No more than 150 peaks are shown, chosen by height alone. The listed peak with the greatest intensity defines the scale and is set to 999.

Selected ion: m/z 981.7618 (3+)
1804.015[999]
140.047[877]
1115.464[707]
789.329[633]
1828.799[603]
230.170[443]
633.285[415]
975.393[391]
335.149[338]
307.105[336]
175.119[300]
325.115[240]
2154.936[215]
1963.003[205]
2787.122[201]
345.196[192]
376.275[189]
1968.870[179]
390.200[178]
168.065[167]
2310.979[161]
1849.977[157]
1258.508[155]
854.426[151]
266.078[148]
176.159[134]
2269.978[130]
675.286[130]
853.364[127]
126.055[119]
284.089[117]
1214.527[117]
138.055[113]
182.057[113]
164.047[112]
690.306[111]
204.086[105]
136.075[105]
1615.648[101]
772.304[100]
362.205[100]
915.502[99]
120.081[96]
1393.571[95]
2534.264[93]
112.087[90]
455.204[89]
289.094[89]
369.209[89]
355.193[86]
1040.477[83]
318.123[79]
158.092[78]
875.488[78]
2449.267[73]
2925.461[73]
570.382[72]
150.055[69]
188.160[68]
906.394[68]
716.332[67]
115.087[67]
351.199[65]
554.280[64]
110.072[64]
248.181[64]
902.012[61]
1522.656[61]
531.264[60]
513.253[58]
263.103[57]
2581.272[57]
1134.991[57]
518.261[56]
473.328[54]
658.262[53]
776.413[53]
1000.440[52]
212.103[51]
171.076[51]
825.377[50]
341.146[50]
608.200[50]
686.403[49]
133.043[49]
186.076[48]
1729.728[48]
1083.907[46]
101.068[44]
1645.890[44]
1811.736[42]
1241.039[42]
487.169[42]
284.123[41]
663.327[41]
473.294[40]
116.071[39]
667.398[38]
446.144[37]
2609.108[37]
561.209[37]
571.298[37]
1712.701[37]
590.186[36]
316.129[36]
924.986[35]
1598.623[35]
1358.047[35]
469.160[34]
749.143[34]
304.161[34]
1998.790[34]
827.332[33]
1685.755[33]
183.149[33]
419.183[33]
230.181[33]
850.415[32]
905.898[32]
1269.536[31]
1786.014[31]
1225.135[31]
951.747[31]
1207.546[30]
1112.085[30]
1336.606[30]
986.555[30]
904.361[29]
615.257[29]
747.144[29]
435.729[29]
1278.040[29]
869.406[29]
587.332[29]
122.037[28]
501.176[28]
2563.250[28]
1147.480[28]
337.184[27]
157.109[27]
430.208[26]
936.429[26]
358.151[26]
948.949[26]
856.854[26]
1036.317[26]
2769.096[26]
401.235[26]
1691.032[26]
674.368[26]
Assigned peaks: 112.087 immonium R-NH3, 120.081 immonium F, 133.043 immonium C(cam), 136.075 immonium Y, 157.109 y1-H2O, 158.092 y1-NH3, 175.119 y1, 212.103 internal NP, 230.170 cleaved tag, 263.103 internal FD, 284.123 internal PAD, 316.129 internal PW[+31.9898], 318.123 y2-NH3, 335.149 y2, 341.146 internal PNE, 362.205 a1, 390.200 b1, 501.176 internal PNEC[+57.0215], 518.261 b2, 561.209 y4-NH3, 571.298 internal VPW[+31.9898]R, 633.285 b3, 658.262 y5-NH3, 675.286 y5, 690.306 b4, 772.304 y6-NH3, 789.329 y6, 825.377 a5, 853.364 b5, 856.854 y14-NH3++, 904.361 y7, 905.898 y15-H2O++, 906.394 y15-NH3++, 975.393 y8, 1000.440 b6, 1115.464 b7, 1134.991 b17++, 1147.480 y19-NH3++, 1214.527 b8, 1258.508 y11, 1615.648 y13-NH3, 1685.755 b11, 1712.701 y14-NH3, 1729.728 y14, 1828.799 y15, 1968.870 b14, 2154.936 b16, 2310.979 y19, 2609.108 b20
Sequence: [+229.1629]-C[+57.0215]QDGYFDVPW[+31.9898]RPADADNPNEC[+57.0215]R
Certainty: 85%
Error: +2.9 ppm; Source protein: Laminin subunit beta-1 (NEMVEDRAFT_v1g187372, A7S9X8); Position in protein: 297-318; Order taken from the database: P9-R11, P12-D14, P18-E20

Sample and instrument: Sampled organism(s): Nematostella vectensis. Sample details: material: decellularized mesoglea (extracellular matrix). The proteins underwent trypsin digestion. Instrument of acquisition: Q Exactive.